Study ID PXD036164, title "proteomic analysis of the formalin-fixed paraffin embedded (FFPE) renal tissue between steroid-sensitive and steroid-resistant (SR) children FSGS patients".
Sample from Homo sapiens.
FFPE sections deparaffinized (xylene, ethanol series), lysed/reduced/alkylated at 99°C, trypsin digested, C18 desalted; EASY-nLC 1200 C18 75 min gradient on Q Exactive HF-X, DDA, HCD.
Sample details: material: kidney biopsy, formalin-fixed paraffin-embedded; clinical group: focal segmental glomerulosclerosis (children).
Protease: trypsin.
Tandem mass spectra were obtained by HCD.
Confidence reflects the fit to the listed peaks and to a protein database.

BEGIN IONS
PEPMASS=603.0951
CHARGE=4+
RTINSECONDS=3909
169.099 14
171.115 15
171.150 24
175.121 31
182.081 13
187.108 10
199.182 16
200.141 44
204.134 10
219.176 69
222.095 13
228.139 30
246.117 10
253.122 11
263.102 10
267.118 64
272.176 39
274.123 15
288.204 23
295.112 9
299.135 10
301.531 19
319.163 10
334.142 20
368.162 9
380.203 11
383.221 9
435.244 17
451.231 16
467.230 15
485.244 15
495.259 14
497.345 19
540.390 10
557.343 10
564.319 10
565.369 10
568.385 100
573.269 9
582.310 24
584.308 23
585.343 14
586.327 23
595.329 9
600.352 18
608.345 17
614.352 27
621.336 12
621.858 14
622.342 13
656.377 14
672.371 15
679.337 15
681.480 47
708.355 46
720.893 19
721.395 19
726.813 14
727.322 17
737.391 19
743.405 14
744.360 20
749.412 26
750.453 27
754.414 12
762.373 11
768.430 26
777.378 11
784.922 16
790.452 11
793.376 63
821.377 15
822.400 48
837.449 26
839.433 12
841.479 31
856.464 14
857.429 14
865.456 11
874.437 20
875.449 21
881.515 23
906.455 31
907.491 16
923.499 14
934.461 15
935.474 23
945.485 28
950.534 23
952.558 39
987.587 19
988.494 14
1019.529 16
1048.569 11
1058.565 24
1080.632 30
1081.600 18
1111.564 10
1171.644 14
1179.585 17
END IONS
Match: K[Methyl]GLIAAIC[Carbamidomethyl]AGPTALLAHEIGFGSK (85%) or other (15%)
Elemental formula: C109H181N29O30S
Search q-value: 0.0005
Stretches of unproven order: K1-G2, L3-A5, I7-C8, G20-K24
Fragment assignments:
  495.26 y5
  608.35 y6
  737.39 y7
  874.44 y8
  945.49 y9
  1058.57 y10
  1171.64 y11
  586.33 y11²⁺
  621.86 y12²⁺
  672.37 y13²⁺
  720.89 y14²⁺
  749.41 y15²⁺
  784.92 y16²⁺
  200.14 b2
  497.35 b5
  568.39 b6
  857.43 y8-NH3
  540.39 a6
  451.23 internal-LAHE
  721.40 y14²⁺ isotope